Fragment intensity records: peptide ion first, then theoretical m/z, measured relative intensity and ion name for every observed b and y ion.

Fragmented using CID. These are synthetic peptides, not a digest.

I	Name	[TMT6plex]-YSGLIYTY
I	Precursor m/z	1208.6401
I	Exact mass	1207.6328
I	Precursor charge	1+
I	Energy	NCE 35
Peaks
393.234|7 "b1"
480.266|11 "b2"
537.287|28 "b3"
650.371|78 "b4"
763.455|100 "b5"
926.518|78 "b6"
1027.566|60 "b7"
$$$$

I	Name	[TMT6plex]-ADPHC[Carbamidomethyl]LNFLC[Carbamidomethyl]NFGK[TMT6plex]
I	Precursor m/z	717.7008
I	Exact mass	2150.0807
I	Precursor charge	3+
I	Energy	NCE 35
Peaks
301.207|3 "b1"
376.276|6 "y1"
405.692|3 "b5++"
416.234|100 "b2"
433.297|24 "y2"
462.234|3 "b6++"
519.255|9 "b7++"
580.366|13 "y3"
650.346|7 "b4"
694.409|16 "y4"
751.378|2 "y10++"
786.368|8 "b11++"
810.377|1 "b5"
854.439|25 "y5"
859.903|29 "b12++"
868.434|76 "y12++"
888.413|5 "b13++"
923.461|2 "b6"
967.523|11 "y6"
1037.504|2 "b7"
1114.592|4 "y7"
1228.635|3 "y8"
1297.656|2 "b9"
1341.719|1 "y9"
1501.749|1 "y10"
$$$$

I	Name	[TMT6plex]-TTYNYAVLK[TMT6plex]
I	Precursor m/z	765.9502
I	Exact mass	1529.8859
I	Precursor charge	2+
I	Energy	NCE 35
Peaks
330.236|3 "y4++"
331.218|23 "b1"
376.276|75 "y1"
432.266|22 "b2"
489.360|98 "y2"
588.428|51 "y3"
595.329|27 "b3"
659.465|72 "y4"
709.372|56 "b4"
822.529|39 "y5"
872.435|57 "b5"
936.572|55 "y6"
943.472|69 "b6"
1042.541|100 "b7"
1099.635|34 "y7"
1155.625|61 "b8"
1200.683|50 "y8"
$$$$

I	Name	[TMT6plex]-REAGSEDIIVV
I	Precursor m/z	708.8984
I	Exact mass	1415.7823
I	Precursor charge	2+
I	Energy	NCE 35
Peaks
430.227|4 "b6++"
487.741|72 "b7++"
515.314|1 "b2"
544.283|44 "b8++"
600.825|100 "b9++"
650.359|93 "b10++"
859.447|1 "b6"
974.474|5 "b7"
1087.558|9 "b8"
1200.642|10 "b9"
$$$$

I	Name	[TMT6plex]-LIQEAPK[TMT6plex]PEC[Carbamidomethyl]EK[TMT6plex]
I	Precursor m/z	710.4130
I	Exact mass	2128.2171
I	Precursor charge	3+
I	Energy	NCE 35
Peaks
343.254|32 "b1"
376.276|15 "y1"
446.226|3 "y5++"
456.338|28 "b2"
505.318|5 "y2"
584.397|26 "b3"
619.897|99 "b7++"
624.855|8 "y6++"
665.349|26 "y3"
668.424|3 "b8++"
673.381|100 "y7++"
713.440|22 "b4"
732.945|25 "b9++"
773.421|18 "y9++"
784.477|41 "b5"
794.392|4 "y4"
812.960|5 "b10++"
837.450|30 "y10++"
877.482|18 "b11++"
881.529|2 "b6"
891.444|90 "y5"
893.992|44 "y11++"
1238.787|3 "b7"
1248.702|2 "y6"
1345.755|7 "y7"
1416.792|2 "y8"
$$$$

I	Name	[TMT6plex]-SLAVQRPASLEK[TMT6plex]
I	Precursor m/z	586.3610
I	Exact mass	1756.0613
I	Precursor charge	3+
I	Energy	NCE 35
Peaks
317.202|13 "b1"
376.276|34 "y1"
430.286|16 "b2"
437.266|8 "y6++"
442.779|87 "b6++"
501.323|45 "b3"
505.318|32 "y2"
515.316|5 "y7++"
526.824|5 "b8++"
570.340|16 "b9++"
600.392|39 "b4"
618.402|21 "y3"
626.882|5 "b10++"
628.880|13 "y9++"
664.398|37 "y10++"
691.404|39 "b11++"
705.434|29 "y4"
720.940|42 "y11++"
728.450|26 "b5"
776.472|8 "y5"
873.524|100 "y6"
884.552|5 "b6"
$$$$

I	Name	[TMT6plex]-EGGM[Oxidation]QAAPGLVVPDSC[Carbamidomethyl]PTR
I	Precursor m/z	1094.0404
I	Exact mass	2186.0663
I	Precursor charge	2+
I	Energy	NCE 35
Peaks
359.213|4 "b1"
373.219|2 "y3"
416.234|2 "b2"
473.256|4 "b3"
533.250|2 "y4"
620.291|91 "b4"
684.851|12 "y13++"
720.369|1 "y14++"
735.309|2 "y6"
748.350|6 "b5"
819.387|18 "b6"
832.362|66 "y7"
890.424|47 "b7"
931.430|26 "y8"
987.477|1 "b8"
1030.499|18 "y9"
1044.498|3 "b9"
1143.583|3 "y10"
1157.582|7 "b10"
1200.604|6 "y11"
1256.651|16 "b11"
1297.657|100 "y12"
1355.719|29 "b12"
1368.694|20 "y13"
1439.731|9 "y14"
1567.790|26 "y15"
1814.861|1 "b16"
1828.868|3 "y18"
$$$$

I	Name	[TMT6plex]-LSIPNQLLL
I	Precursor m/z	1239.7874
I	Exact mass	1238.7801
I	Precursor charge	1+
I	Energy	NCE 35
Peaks
430.286|18 "b2"
543.370|54 "b3"
640.423|1 "b4"
697.424|36 "y6"
754.466|7 "b5"
810.508|5 "y7"
882.525|33 "b6"
897.540|2 "y8"
995.609|70 "b7"
1108.693|100 "b8"
$$$$

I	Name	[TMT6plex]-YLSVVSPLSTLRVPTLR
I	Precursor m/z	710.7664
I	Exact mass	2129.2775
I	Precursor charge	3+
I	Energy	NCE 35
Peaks
288.203|2 "y2"
371.240|3 "y6++"
393.234|33 "b1"
427.782|3 "y7++"
478.306|10 "y8++"
486.303|24 "y4"
506.318|29 "b2"
521.822|4 "y9++"
578.364|1 "y10++"
585.372|25 "y5"
593.350|27 "b3"
626.890|13 "y11++"
670.406|21 "y12++"
692.418|56 "b4"
719.941|13 "y13++"
741.473|1 "y6"
769.475|24 "y14++"
773.464|38 "b12++"
791.486|39 "b5"
812.991|93 "y15++"
822.998|30 "b13++"
854.557|6 "y7"
869.533|100 "y16++"
871.524|3 "b14++"
878.518|50 "b6"
922.048|31 "b15++"
955.605|3 "y8"
978.590|50 "b16++"
1042.637|2 "y9"
1088.655|5 "b8"
1175.687|4 "b9"
1252.774|2 "y11"
1339.806|1 "y12"
$$$$

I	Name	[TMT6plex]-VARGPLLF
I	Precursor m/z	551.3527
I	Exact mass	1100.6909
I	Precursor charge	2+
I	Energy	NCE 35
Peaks
166.086|2 "y1"
279.170|15 "y2"
307.203|3 "b4++"
329.239|9 "b1"
355.729|3 "b5++"
400.276|6 "b2"
412.271|44 "b6++"
468.813|100 "b7++"
489.307|3 "y4"
556.377|4 "b3"
613.398|4 "b4"
702.430|3 "y6"
773.467|19 "y7"
823.535|13 "b6"
936.619|6 "b7"
$$$$